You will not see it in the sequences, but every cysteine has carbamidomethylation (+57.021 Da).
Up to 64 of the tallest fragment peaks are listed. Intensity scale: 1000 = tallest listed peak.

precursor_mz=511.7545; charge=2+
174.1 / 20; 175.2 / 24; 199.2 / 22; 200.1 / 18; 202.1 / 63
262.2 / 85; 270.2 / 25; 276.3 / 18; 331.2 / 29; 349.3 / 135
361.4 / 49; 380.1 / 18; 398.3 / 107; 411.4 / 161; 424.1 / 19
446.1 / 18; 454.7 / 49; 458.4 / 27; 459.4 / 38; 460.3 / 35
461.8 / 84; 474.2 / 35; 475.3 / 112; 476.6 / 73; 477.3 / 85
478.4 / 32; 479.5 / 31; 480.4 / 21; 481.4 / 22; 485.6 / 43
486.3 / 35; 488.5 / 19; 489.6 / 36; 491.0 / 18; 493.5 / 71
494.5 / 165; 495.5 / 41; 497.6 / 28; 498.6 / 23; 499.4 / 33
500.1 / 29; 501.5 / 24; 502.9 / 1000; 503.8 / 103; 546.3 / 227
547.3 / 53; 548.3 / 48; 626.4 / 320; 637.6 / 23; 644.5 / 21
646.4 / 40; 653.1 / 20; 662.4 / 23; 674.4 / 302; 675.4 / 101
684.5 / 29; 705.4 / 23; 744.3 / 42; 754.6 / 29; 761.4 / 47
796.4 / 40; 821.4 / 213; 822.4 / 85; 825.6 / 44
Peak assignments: 502.9: prec-H2O++ | 674.4: y(6)+ | 546.3: y(5)+ | 821.4: y(7)+ | 411.4: y(7)++ | 349.3: b(3)+ | 475.3: y(4)+ | 675.4: y(6)+ isotope | 262.2: y(2)+ | 822.4: y(7)+ isotope | 477.3: b(4)+ | 202.1: b(2)+ | 547.3: y(5)+ isotope | 361.4: y(3)+ | 548.3: b(5)+ | 761.4: b(7)+ | 744.3: b(7)-NH3+ | 478.4: b(4)+ isotope | 331.2: b(3)-H2O+ | 175.2: y(1)+ | 662.4: b(6)+ | 174.1: a(2)+
Top candidate: NSFQANVSR
Reliability: 0.99
Elemental formula: C42H67N15O15
Order not fixed by the main ion series: N1-S2

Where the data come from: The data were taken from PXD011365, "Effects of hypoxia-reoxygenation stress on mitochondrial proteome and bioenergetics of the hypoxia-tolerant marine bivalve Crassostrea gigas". Sample organism: Magallana gigas. The sample: material: gill mitochondria; extract: phosphoprotein-enriched mitochondrial proteins. Proteins were subjected to digestion with trypsin. Fragment masses are of low resolution, good to about 0.5 m/z.